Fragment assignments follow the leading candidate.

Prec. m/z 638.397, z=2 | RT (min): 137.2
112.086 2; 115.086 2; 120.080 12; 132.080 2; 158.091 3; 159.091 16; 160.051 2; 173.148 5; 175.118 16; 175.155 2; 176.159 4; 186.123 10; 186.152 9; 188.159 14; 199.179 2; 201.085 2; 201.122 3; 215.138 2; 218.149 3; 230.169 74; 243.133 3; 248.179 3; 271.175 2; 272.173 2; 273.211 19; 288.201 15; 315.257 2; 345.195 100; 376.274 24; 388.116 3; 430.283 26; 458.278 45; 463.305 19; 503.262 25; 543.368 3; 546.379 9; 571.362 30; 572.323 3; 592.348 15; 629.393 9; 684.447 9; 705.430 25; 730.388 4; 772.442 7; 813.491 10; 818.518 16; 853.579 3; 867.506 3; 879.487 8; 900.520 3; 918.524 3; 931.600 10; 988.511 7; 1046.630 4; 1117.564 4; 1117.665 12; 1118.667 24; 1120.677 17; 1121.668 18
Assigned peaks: 376.274 = y1; 463.305 = y2; 592.348 = y3; 705.430 = y4; 818.518 = y5; 931.600 = y6; 345.195 = b1; 458.278 = b2; 571.362 = b3; 684.447 = b4; 813.491 = b5; 900.520 = b6; 430.283 = a2; 543.368 = a3; 629.393 = p-H2O 2+; 215.138 = LE-CO internal; 243.133 = LE internal; 230.169 = whole tag
Call: [TMT6plex]-DLILESK[TMT6plex]
Confidence: confident, 99%
Also possible: none found
Calculated monoisotopic mass: 1274.7851 Da | Cleavages seen: 6 of 6 | Source protein: Protein phosphatase 1 regulatory subunit (Ppp1r12c, A0A0G2K4R1) | Protein positions: 669-675 | Protein's organism: Rattus norvegicus

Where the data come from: Organisms in this study: Mus musculus and Rattus norvegicus. Digestion protease: trypsin. Instrument = Q Exactive HF.